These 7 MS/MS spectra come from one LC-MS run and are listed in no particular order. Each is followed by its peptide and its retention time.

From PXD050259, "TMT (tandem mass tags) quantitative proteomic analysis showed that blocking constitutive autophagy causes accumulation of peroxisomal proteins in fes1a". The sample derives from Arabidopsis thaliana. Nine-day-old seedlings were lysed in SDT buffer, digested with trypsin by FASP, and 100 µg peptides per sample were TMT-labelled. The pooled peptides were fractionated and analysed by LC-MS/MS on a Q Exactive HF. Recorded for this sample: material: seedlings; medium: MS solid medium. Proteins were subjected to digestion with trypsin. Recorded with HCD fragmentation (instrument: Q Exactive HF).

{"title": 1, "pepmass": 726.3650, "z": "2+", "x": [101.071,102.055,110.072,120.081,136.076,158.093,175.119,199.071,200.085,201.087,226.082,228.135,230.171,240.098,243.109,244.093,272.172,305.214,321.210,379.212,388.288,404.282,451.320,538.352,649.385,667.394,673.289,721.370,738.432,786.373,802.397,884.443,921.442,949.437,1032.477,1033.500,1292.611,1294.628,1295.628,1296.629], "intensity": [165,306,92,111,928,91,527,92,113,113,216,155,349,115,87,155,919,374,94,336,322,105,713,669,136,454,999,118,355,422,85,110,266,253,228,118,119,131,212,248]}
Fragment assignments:
mz,ion
136.076,Y immonium
175.119,y1
305.214,tag ion
102.055,E immonium
1032.477,y8
721.370,b4
884.443,b5
158.093,y1-NH3
802.397,y6
Proposed peptide: [TMTpro]-DTEAYMVYR (almost certain)
tR = 53.0 min

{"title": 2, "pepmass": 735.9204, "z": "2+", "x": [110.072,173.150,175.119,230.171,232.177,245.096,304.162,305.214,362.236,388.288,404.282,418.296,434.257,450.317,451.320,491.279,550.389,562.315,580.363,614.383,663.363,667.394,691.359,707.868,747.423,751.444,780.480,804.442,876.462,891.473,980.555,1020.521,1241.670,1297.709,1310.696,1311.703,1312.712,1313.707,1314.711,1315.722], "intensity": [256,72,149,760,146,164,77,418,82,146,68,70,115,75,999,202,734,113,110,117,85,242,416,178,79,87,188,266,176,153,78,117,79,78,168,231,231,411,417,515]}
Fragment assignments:
mz,ion
451.320,y1
305.214,tag ion
691.359,b4
804.442,b5
667.394,y3
491.279,b2
780.480,y4
891.473,b6
1020.521,b7
562.315,b3
580.363,y2
663.363,a4
362.236,b1
980.555,y6
Proposed peptide: [TMTpro]-GEAELSEK[TMTpro] (almost certain)
tR = 39.0 min

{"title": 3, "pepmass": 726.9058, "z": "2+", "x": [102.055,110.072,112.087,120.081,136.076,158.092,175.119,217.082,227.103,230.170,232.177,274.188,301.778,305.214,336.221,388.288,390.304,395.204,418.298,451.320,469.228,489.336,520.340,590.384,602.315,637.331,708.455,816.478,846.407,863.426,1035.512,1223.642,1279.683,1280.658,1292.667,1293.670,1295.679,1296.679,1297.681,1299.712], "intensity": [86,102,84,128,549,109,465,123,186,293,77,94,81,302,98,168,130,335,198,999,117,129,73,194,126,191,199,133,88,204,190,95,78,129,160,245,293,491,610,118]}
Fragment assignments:
mz,ion
136.076,Y immonium
175.119,y1
395.204,y3
305.214,tag ion
863.426,y7
418.298,b1
590.384,b3
637.331,y5
1035.512,y9
816.478,b5
390.304,a1
489.336,b2
469.228,int(PELE)
158.092,y1-NH3
846.407,y7-NH3
102.055,E immonium
112.087,R-NH3 immonium
Proposed peptide: [TMTpro]-LATPELEYGR (almost certain)
tR = 59.1 min

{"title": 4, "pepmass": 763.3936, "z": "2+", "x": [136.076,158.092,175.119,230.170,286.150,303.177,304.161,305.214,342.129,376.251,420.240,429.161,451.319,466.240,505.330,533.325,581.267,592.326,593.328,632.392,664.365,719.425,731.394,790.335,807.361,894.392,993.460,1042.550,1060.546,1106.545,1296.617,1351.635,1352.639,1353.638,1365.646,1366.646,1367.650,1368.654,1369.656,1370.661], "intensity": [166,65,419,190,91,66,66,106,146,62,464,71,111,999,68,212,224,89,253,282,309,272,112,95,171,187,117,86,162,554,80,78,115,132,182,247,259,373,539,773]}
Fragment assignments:
mz,ion
466.240,y3
1106.545,y9
420.240,b1
175.119,y1
632.392,b3
719.425,b4
581.267,y4
533.325,b2
894.392,y7
807.361,y6
136.076,Y immonium
1060.546,b7
342.129,int(PED)
993.460,y8
305.214,tag ion
790.335,y6-NH3
286.150,y2-NH3
429.161,int(SPED)
505.330,a2
303.177,y2
158.092,y1-NH3
Proposed peptide: [TMTpro]-DLVSPEDYQR (almost certain)
tR = 49.6 min

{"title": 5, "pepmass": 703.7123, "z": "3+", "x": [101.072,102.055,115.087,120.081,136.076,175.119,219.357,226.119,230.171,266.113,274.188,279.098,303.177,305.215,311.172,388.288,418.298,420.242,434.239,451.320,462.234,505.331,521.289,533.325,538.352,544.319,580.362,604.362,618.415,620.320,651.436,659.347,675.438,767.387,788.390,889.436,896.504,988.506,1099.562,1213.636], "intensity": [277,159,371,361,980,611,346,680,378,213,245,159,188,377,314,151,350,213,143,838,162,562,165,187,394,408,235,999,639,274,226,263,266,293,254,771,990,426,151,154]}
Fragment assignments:
mz,ion
896.504,b5
136.076,Y immonium
889.436,y7
226.119,int(PQ)
618.415,b3
175.119,y1
505.331,b2
988.506,y8
544.319,y4
305.215,tag ion
418.298,b1
101.072,Q immonium
659.347,y5
788.390,y6
303.177,y2
102.055,E immonium
279.098,int(YD)
Proposed peptide: [TMTpro]-LSIYDPQVTEDQIQR (almost certain)
tR = 69.5 min

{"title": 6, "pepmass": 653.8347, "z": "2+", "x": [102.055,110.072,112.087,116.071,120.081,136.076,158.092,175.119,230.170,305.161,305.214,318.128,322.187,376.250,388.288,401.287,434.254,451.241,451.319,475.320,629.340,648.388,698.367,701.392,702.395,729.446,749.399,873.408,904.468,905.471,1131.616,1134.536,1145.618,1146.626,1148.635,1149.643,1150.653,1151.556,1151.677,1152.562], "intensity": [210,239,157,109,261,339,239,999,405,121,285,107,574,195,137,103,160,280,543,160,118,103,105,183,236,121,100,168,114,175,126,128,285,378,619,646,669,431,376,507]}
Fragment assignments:
mz,ion
175.119,y1
322.187,y2
136.076,Y immonium
305.214,tag ion
120.081,F immonium
158.092,y1-NH3
102.055,E immonium
873.408,y7
434.254,b1
112.087,R-NH3 immonium
305.161,y2-NH3
698.367,b3
Proposed peptide: [TMTpro]-EYTASEFR (almost certain)
tR = 42.6 min

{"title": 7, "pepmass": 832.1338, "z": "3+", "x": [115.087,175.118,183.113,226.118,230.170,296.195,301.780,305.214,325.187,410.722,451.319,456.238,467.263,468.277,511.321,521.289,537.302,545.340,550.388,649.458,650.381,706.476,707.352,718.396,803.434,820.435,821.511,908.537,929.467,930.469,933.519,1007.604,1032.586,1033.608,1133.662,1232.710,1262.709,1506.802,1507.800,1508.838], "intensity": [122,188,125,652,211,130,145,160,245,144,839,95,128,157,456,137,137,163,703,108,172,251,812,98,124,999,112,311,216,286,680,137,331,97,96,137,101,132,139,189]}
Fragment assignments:
mz,ion
820.435,b5
451.319,y1
707.352,b4
550.388,y2
933.519,b6
226.118,int(PQ)
1032.586,b7
908.537,y6
706.476,y4
325.187,int(PQV)
305.214,tag ion
521.289,b2
1007.604,y7
1232.710,y9
821.511,y5
649.458,y3
Proposed peptide: [TMTpro]-SEGEILVTEPQVSDGVVK[TMTpro] (almost certain)
tR = 69.9 min